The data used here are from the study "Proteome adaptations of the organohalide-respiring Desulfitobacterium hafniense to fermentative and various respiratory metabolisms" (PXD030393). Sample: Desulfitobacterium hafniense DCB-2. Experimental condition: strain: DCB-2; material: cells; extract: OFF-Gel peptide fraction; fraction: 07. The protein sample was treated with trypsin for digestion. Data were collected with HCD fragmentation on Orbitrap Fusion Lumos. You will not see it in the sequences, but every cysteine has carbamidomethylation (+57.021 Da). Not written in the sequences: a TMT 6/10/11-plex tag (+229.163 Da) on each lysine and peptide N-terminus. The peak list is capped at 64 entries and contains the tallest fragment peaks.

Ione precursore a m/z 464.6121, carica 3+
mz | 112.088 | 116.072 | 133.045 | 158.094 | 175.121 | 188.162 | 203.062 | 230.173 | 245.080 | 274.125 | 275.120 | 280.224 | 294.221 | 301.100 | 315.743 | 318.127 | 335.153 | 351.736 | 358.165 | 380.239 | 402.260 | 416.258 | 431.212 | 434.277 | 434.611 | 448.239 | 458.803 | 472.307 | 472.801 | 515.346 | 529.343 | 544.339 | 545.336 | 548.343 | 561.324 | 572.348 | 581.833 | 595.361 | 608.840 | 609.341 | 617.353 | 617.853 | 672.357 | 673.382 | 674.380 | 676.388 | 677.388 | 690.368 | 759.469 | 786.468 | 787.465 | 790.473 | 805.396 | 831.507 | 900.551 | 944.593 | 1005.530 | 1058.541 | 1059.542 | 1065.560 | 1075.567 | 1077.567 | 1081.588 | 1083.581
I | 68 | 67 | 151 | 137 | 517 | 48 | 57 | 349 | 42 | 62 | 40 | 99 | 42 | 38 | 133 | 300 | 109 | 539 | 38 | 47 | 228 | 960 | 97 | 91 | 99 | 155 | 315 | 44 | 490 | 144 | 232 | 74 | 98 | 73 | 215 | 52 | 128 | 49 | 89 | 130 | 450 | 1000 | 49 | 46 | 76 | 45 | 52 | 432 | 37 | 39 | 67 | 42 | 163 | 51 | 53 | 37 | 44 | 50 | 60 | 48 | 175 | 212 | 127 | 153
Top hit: KDEILCR (0.99)
Modified residues: only the fixed ones
Mass error: +9.8 ppm
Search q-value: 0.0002
Order not shown by the fragments: none
Fragment assignments:
* 112.088 = imm. R-NH3
* 133.045 = imm. C(cam)
* 158.094 = y1-NH3
* 175.121 = y1
* 230.173 = whole tag
* 245.080 = internal DE
* 274.125 = internal LC
* 294.221 = b1++
* 318.127 = y2-NH3
* 335.153 = y2
* 351.736 = b2++
* 358.165 = internal DEI
* 416.258 = b3++
* 431.212 = y3-NH3
* 448.239 = y3
* 472.801 = b4++
* 529.343 = b5++
* 561.324 = y4
* 672.357 = y5-H2O
* 690.368 = y5
* 805.396 = y6
* 831.507 = b3
* 944.593 = b4